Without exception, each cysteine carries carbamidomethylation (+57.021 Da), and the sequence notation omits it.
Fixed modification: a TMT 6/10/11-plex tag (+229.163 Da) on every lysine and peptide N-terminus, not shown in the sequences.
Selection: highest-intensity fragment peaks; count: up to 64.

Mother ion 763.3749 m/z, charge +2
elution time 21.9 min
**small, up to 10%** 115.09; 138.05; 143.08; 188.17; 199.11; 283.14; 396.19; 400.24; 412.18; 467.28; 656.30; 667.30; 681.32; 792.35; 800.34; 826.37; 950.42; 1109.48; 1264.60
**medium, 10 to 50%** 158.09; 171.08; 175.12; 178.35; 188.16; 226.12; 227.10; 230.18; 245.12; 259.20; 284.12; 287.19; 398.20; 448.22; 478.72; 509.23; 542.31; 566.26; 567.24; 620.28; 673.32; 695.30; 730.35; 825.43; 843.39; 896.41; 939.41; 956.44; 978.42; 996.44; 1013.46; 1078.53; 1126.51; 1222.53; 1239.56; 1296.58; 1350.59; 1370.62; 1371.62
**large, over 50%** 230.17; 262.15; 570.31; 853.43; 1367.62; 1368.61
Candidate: GP[Oxidation]P[Oxidation]GP[Oxidation]P[Oxidation]GPQGESR, 0.90
Monoisotopic mass: 1524.7371 Da; Error: -1.2 ppm; Bonds covered: 10 of 12; Protein: Collagen alpha-1(XII) chain (Col12a1, Q60847); Species: Mus musculus; Observed mass: 1524.735 Da; Stretches of unproven order: P8-Q9, G10-E11
Marked peaks: 143.08: internal P[Oxidation]G-CO, 158.09: y1-NH3, 171.08: internal P[Oxidation]G, 175.12: y1, 199.11: internal P[Oxidation]P[Oxidation]-CO, 226.12: internal PQ, 227.10: internal P[Oxidation]P[Oxidation], 230.17: intact tag, 245.12: y2-NH3, 259.20: a1, 262.15: y2, 283.14: internal GPQ, 284.12: internal P[Oxidation]P[Oxidation]G, 287.19: b1, 396.19: internal P[Oxidation]GPQ, 400.24: b2, 412.18: internal PQGE, 448.22: y4, 478.72: y9 2+, 509.23: internal P[Oxidation]P[Oxidation]GPQ, 542.31: a4, 566.26: internal P[Oxidation]P[Oxidation]GPQG, 567.24: internal P[Oxidation]P[Oxidation]GP[Oxidation]P[Oxidation]G, 570.31: b4, 620.28: y12 2+, 656.30: y6-NH3, 673.32: y6, 730.35: y7, 825.43: a7, 826.37: y8-NH3, 843.39: y8, 853.43: b7, 939.41: y9-NH3, 956.44: y9, 996.44: y10-NH3, 1013.46: y10, 1078.53: b9, 1109.48: y11-NH3, 1126.51: y11, 1222.53: y12-NH3, 1239.56: y12, 1264.60: b11

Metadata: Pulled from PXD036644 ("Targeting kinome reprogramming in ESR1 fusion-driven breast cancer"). The study's record names Homo sapiens and Mus musculus. Sample conditions: material: patient-derived xenograft tumor; clinical group: ER-positive breast cancer; fraction: 05. The protein sample was treated with trypsin for digestion. The instrument was LTQ Orbitrap, and the fragmentation method was HCD.